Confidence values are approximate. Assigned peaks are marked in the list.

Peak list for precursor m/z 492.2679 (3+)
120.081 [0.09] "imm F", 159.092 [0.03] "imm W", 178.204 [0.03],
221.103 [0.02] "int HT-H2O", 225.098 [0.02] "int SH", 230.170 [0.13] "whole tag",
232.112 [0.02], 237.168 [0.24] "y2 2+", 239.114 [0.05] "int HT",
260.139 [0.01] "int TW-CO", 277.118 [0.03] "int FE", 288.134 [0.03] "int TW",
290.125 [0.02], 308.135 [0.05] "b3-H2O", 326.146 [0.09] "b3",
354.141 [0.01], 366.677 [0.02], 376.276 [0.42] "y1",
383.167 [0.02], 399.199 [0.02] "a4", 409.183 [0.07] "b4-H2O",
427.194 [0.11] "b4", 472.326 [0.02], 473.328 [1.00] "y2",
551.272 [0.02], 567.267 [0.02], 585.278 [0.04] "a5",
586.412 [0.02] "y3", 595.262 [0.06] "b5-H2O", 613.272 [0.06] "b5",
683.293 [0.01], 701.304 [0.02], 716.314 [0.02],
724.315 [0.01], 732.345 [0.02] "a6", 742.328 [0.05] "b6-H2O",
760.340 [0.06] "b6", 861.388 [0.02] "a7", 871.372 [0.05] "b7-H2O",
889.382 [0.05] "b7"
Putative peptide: TSHTWFEIPK[TMT6plex] (0.98)
Molecular formula: C67[13C]4H104N15[15N]O18
Theoretical neutral mass: 1473.7819 Da
Share of listed intensity explained: 92%
Cleavages seen: 7 of 9
Protein: Sedoheptulokinase (Shpk, Q9D5J6)
Species: Mus musculus
Order not shown by the fragments: T1-H3

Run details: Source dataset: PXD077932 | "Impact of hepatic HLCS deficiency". Origin (species): Mus musculus. Digest: trypsin. The fragmentation method was HCD, and the measurements were made on Orbitrap Fusion Lumos.